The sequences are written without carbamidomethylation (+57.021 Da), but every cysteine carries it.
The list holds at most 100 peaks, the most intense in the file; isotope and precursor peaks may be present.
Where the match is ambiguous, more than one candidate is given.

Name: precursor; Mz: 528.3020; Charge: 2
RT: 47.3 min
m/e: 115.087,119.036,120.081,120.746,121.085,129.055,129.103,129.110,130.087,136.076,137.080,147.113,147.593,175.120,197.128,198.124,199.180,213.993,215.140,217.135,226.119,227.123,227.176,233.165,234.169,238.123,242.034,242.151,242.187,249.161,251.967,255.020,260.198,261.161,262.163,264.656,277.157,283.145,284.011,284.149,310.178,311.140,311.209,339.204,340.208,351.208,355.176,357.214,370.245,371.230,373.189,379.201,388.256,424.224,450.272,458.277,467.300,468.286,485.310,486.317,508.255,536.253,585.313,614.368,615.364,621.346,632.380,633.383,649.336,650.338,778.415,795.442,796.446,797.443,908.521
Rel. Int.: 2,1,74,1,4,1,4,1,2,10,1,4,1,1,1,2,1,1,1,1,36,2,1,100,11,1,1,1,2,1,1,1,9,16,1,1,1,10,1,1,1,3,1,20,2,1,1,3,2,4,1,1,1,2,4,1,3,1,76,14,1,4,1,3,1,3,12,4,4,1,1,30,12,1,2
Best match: FIYFPQIK
Chance of being right: 0.99
Precursor error: +4.1 ppm
Bond coverage: 7 of 7
Neutral mass: 1054.589 Da
Assigned peaks: 120.081: immonium F, 121.085: immonium F M+1, 129.103: y1-H2O, 130.087: y1-NH3, 136.076: immonium Y, 137.080: immonium Y M+1, 147.113: y1, 198.124: internal PQ-CO, 226.119: internal PQ, 227.123: internal PQ M+1, 233.165: a2, 234.169: a2 M+1, 242.151: internal QI, 242.187: y2-H2O, 249.161: internal IY-CO, 260.198: y2, 261.161: b2, 262.163: b2 M+1, 277.157: internal IY, 283.145: internal YF-CO, 284.149: internal YF-CO M+1, 311.140: internal YF, 339.204: internal PQI, 340.208: internal PQI M+1, 370.245: y3-H2O, 371.230: y3-NH3, 373.189: internal FPQ, 388.256: y3, 424.224: b3, 467.300: y4-H2O, 468.286: y4-NH3, 485.310: y4, 486.317: y4 M+1, 536.253: internal YFPQ, 632.380: y5, 633.383: y5 M+1, 778.415: y6-NH3, 795.442: y6, 796.446: y6 M+1, 797.443: y6 M+2, 908.521: y7

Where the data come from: Sample species: Homo sapiens. The fragmentation method was HCD.